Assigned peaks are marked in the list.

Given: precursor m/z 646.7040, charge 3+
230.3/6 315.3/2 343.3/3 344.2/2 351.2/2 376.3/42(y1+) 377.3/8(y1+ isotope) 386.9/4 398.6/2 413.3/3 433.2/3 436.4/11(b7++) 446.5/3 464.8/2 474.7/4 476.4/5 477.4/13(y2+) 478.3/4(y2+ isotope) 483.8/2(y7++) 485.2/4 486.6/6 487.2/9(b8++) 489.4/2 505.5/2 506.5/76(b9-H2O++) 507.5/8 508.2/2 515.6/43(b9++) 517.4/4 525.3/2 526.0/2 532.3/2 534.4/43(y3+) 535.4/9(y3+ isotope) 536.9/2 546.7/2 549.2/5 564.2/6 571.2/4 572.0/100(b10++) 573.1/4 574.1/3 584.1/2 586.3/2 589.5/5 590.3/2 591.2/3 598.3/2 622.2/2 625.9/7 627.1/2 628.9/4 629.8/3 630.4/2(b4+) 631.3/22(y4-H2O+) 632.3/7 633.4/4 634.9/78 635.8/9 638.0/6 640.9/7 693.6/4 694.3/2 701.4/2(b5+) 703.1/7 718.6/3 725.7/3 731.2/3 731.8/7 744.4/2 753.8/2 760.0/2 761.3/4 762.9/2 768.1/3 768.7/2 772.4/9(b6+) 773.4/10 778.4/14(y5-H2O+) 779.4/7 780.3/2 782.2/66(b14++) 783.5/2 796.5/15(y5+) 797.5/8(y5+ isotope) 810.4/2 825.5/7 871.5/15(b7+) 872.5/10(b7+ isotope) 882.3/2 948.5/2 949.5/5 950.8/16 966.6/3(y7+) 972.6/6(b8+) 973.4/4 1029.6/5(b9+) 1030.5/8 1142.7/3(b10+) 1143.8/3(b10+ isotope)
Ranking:
* (tmt)-TALDAAVTGLFDGTK(tmt), 99%
Modified residues: a TMT 6/10/11-plex tag on the N-terminus and a TMT 6/10/11-plex tag on K15
Calculated monoisotopic mass: 1937.0875 Da
Explained intensity: 60%
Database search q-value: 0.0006
Protein: 3-ketodihydrosphingosine reductase (PAPYR_7502, A0ABQ8UCV7)
Observed mass: 1937.090 Da
Cleavage: one end was not made by the enzyme
Order taken from the database: T1-D4, F11-D12

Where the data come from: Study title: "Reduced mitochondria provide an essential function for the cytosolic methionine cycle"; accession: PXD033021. The analysed material came from Paratrimastix pyriformis. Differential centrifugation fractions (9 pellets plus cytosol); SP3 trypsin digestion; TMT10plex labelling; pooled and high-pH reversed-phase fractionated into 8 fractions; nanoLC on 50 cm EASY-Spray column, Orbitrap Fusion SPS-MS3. Sample conditions: material: cells; tmt channels: differential centrifugation subcellular fractions (LOPIT). Digested with trypsin. Mass spectrometer: Orbitrap Fusion. Fragmentation method: CID. MS2 resolution: low (0.5 m/z tolerance).